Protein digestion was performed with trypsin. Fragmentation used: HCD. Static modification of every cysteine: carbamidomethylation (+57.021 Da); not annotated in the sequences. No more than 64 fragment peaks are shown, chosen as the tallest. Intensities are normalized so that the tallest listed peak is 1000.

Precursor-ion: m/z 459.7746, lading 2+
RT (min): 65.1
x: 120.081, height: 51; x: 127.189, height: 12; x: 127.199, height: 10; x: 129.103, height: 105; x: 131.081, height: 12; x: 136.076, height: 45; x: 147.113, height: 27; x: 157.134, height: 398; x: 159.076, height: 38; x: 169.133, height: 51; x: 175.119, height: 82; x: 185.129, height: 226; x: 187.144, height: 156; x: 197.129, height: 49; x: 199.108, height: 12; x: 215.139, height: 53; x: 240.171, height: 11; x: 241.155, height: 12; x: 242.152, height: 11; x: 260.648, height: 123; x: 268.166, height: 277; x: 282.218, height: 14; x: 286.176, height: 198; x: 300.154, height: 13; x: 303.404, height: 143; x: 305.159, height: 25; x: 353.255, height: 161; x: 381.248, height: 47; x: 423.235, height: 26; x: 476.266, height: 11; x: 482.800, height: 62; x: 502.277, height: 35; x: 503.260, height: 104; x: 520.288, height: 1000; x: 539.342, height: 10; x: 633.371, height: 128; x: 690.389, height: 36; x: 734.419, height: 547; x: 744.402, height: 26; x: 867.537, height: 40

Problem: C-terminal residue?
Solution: The residue is arginine (R).

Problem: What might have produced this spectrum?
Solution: ALTIPTFR [confident]

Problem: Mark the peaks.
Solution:
mz,ion
120.081,imm(F)
157.134,a2
175.119,y1
185.129,b2
187.144,internal LT-CO
197.129,internal LT-H2O
199.108,internal PT
215.139,internal LT
260.648,y4^2+
268.166,b3-H2O
286.176,b3
305.159,y2-NH3
381.248,b4-H2O
423.235,y3
502.277,y4-H2O
503.260,y4-NH3
520.288,y4
633.371,y5
734.419,y6